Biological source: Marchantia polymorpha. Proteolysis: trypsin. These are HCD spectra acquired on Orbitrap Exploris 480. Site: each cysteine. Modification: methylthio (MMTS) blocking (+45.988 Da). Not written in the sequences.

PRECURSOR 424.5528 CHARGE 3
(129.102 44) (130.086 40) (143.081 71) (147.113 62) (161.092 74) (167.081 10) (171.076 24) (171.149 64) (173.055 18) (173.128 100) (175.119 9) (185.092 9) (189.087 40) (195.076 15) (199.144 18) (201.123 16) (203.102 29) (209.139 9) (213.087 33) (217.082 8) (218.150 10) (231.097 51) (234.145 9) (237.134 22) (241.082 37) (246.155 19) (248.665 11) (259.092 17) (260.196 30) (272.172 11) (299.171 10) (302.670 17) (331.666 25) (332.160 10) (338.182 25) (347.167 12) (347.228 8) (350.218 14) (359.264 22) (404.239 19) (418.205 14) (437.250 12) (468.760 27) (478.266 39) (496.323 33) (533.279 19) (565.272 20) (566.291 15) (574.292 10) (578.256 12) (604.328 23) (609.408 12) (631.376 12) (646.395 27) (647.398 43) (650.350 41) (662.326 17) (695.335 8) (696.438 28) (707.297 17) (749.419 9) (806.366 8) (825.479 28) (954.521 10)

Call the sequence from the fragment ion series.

The 3+ precursor ion, m/z 424.5528, has neutral mass 1270.637 Da.

y ladder, starting at 19.018 for water plus a proton, read from the C-terminus:
y1 147.113: +128.095 = K
y2 260.196: +113.083 = L/I
y3 359.264: +99.068 = V
y4 496.323: +137.059 = H
y5 609.408: +113.085 = L/I
y6 696.438: +87.030 = S
y7 825.479: +129.041 = E
y8 954.521: +129.042 = E
Between the last y ion and the whole peptide (MH+): 317.12 = a gap, perhaps M + W

Putting the steps together: [317.12 Da]EESLHVLK. This is not a full sequence. Any L could be I.

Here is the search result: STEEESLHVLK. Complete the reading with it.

- STE: calculated 317.122, observed 317.12
Its calculated mass is 1270.640 Da, and the precursor gives 1270.637.

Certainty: 0.99
Marked peaks: [(129.10, "y1-H2O"), (130.09, "y1-NH3"), (147.11, "y1"), (161.09, "a2"), (171.08, "b2-H2O"), (189.09, "b2"), (248.67, "y4(2+)"), (260.20, "y2"), (338.18, "int(SLH)"), (350.22, "int(LHV)"), (359.26, "y3"), (404.24, "y7-H2O(2+)"), (437.25, "int(SLHV)"), (468.76, "y8-H2O(2+)"), (496.32, "y4"), (533.28, "y9-H2O(2+)"), (609.41, "y5"), (696.44, "y6"), (825.48, "y7"), (954.52, "y8")]